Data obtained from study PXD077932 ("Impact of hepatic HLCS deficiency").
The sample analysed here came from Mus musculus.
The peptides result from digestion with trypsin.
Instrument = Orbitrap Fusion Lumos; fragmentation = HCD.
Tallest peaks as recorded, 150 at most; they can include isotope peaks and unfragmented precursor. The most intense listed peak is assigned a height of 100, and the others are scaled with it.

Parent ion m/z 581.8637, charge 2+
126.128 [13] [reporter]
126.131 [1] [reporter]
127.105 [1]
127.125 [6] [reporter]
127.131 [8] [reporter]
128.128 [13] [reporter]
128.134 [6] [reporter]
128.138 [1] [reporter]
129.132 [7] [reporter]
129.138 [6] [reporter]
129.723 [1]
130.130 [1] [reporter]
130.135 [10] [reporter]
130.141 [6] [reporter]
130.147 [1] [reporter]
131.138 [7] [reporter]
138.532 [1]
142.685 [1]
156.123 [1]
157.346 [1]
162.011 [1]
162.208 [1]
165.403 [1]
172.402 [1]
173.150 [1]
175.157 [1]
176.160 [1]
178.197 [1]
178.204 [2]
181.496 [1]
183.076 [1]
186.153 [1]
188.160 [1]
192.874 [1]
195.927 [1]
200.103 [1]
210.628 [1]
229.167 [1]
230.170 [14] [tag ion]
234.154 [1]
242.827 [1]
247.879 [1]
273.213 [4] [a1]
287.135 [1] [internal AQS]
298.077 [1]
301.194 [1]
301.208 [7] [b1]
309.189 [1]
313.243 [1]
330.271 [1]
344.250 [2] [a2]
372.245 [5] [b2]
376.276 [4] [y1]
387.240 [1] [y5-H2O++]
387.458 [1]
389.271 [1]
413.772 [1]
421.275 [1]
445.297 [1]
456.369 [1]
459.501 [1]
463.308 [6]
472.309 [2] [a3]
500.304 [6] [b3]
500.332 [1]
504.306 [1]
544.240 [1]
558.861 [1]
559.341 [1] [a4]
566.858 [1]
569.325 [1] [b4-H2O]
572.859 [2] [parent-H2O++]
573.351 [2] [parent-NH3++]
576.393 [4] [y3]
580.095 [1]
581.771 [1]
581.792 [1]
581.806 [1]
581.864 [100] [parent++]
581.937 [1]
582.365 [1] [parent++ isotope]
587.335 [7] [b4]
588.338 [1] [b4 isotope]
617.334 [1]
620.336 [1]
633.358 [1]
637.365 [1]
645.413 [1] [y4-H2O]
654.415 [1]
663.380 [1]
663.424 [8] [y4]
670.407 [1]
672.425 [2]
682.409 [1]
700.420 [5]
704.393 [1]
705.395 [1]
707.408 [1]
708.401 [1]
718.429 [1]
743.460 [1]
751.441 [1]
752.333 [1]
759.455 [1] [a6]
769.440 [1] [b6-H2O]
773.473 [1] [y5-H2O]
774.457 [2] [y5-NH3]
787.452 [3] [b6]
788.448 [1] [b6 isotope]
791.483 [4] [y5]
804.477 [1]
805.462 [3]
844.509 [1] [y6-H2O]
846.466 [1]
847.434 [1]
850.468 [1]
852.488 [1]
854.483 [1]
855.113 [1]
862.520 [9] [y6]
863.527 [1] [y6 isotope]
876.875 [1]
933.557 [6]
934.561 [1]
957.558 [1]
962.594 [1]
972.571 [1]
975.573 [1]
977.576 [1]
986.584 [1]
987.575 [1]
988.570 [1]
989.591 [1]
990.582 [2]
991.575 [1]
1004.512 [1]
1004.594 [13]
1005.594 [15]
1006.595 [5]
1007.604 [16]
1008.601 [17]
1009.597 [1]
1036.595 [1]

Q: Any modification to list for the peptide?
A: Yes. What should be reported: a TMT 6/10/11-plex tag on the N-terminus and a TMT 6/10/11-plex tag on K7.

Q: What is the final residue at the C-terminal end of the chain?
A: Lysine [K].

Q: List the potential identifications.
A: [+229.1629]-AAQSVTK[+229.1629], probability 98%

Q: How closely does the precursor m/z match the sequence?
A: m/z (calc) = 581.8634; error = +0.5 ppm.

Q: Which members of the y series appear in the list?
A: y1, y3, y4, y5 and y6.

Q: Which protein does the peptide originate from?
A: Ubiquitin carboxyl-terminal hydrolase 42 (Usp42, B2RQC2), residues 265 to 271.